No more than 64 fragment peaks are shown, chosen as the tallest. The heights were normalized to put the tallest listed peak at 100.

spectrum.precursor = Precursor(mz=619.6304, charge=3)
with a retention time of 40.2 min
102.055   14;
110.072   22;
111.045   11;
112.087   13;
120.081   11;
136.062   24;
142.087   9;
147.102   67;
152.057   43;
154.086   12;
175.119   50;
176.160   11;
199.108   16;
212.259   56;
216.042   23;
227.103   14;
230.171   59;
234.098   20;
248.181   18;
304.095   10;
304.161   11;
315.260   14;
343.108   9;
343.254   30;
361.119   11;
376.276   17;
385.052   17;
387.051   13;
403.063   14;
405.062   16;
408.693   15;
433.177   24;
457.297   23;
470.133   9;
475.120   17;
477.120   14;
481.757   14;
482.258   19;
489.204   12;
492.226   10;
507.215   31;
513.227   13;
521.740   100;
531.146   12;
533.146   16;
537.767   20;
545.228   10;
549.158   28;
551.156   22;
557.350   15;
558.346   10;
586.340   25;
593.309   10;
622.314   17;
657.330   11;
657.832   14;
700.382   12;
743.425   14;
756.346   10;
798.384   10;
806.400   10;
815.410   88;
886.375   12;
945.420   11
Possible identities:
#1 [TMT6plex]-INENDPEY[Phospho]IRER [0.99]
Mods: a TMT 6/10/11-plex tag on the N-terminus and phosphorylation on Y8; Formula: C73[13C]4H123N21[15N]O29P; Monoisotopic mass: 1855.8668 Da; Error: +1.4 ppm; Share of listed intensity explained: 40%; Backbone bonds with an ion: 9 of 11; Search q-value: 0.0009; Protein's organism: Homo sapiens; Order taken from the database: Y8-R10
Assigned peaks: 102.055 [Imm-E], 112.087 [Imm-R-NH3], 175.119 [y1+], 216.042 [Imm-Y(ph)], 230.171 [whole tag], 304.161 [y2+], 315.260 [a1+], 343.254 [b1+], 408.693 [y5++], 457.297 [b2+], 470.133 [int. PEY[Phospho]], 513.227 [y7-NH3++], 521.740 [y7++], 558.346 [a3+], 586.340 [b3+], 700.382 [b4+], 798.384 [b5-NH3+], 815.410 [b5+], 945.420 [y6+]

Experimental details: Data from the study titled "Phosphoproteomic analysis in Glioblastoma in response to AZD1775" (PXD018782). The biological source of the sample is Homo sapiens. The sample: strain: patient-derived xenograft line GBM22; material: glioblastoma xenograft tumour tissue; health: glioblastoma; method: TMT6plex labelling. For digestion, trypsin was used. Spectra were acquired by HCD fragmentation.